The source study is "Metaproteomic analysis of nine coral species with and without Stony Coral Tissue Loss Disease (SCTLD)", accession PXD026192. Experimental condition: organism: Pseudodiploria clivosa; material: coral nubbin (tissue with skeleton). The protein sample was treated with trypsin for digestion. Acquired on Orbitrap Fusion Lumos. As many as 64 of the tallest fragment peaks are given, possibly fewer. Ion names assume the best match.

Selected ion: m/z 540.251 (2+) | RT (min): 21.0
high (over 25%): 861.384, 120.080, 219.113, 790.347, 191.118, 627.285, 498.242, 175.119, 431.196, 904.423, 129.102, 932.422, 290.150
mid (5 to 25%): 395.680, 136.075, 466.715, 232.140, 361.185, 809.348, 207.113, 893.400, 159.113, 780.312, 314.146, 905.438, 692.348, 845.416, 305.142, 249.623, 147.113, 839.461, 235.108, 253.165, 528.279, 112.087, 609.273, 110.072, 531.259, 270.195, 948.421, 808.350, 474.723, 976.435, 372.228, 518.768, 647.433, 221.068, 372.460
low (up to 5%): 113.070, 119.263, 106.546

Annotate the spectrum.
175.119 is y1, 232.140 is y2, 361.185 is y3, 498.242 is y4, 249.623 is y4++, 627.285 is y5, 314.146 is y5++, 790.347 is y6, 395.680 is y6++, 861.384 is y7, 431.196 is y7++, 932.422 is y8, 466.715 is y8++, 219.113 is b2, 290.150 is b3, 609.273 is y5-H2O, 305.142 is y5-H2O++, 191.118 is a2, 207.113 is AY-CO internal, 235.108 is AY internal, 110.072 is H immonium, 112.087 is R-NH3 immonium, 120.080 is F immonium, 136.075 is Y immonium

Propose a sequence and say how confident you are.
1. FAAYEHEGR (prob. 99%)

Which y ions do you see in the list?
y1, y2, y3, y4, y5, y6, y7 and y8.

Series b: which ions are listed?
b2 and b3.

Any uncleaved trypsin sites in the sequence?
No missed sites.

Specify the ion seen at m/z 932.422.
The peak at m/z 932.422 is the ion y8, which here means the last 8 residues (AAYEHEGR), charge 1+.